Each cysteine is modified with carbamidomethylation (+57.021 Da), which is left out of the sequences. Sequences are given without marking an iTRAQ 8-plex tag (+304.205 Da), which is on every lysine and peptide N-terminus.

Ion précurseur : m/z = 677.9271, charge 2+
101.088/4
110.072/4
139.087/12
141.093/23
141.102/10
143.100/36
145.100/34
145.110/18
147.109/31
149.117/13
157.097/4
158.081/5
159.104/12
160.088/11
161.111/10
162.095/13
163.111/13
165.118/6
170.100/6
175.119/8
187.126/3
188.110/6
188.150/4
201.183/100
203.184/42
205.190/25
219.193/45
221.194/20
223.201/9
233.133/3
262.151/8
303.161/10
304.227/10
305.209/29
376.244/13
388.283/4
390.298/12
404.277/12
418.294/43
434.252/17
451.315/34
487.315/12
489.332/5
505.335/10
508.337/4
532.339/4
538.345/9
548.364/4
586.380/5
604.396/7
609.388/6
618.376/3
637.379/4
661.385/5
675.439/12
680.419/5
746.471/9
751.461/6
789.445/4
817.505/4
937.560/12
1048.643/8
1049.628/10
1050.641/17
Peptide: ISVAAASK, 99%
PTMs: only the fixed ones
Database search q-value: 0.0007
Species: Homo sapiens
Precursor neutral mass: 1353.840 Da
Order not fixed by the main ion series: none
Peak labels:
y1: 451.315
y2: 538.345
y3: 609.388
y4: 680.419
y5: 751.461
y7: 937.560
b1: 418.294
b2: 505.335
b3: 604.396
b4: 675.439
b5: 746.471
b6: 817.505
b2-H2O: 487.315
b3-H2O: 586.380
a1: 390.298
whole tag: 305.209

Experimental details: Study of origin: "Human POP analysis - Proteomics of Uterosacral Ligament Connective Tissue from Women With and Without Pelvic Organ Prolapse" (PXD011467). Organism(s): Homo sapiens. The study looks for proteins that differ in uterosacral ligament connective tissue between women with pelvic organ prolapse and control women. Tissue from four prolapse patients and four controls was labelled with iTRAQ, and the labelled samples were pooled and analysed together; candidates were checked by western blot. Recorded for this sample: material: uterosacral ligament connective tissue. Digest: trypsin. Instrument for these spectra: Q Exactive.